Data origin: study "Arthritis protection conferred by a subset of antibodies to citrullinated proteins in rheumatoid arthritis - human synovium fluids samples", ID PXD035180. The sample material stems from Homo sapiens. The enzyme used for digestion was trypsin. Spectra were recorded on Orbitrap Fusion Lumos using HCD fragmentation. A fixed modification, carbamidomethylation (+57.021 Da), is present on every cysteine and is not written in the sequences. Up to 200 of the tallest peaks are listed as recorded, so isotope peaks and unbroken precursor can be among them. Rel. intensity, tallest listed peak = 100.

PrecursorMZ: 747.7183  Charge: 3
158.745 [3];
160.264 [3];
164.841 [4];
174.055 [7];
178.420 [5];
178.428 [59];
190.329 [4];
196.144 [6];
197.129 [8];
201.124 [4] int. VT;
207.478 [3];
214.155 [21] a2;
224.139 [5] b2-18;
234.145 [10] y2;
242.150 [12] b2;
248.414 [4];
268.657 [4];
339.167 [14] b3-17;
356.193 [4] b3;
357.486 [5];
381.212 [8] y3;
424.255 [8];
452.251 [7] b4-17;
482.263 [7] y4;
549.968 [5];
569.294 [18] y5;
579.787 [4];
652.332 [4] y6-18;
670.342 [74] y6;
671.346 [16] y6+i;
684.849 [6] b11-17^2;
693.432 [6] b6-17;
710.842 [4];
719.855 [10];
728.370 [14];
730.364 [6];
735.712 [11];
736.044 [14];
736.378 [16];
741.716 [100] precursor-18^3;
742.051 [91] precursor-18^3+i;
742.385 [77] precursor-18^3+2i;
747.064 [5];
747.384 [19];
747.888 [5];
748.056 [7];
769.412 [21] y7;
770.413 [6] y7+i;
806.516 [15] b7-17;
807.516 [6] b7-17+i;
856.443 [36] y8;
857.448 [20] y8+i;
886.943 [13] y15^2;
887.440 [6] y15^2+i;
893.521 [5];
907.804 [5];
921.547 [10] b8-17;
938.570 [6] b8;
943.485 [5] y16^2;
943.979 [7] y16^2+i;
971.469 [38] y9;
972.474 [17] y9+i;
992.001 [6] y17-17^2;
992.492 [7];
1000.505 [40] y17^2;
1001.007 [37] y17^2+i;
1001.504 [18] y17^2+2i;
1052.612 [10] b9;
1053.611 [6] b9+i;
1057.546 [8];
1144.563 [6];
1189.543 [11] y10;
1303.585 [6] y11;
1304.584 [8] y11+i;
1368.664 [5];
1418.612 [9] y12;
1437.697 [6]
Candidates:
- QLNLKLLDNW[+31.9898]DSVTSTFSK	0.90
Modifications: dioxidation on W10 | Molecular formula: C99H157N25O34 | Calculated mass: 2240.1325 Da | Precursor error: +0.3 ppm | Bond coverage: 14 of 18 | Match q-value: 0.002 | Taxon: Homo sapiens | Neutral mass: 2240.133 Da | Residues the ladder does not order: Q1-L2, K5-L7, S18-K19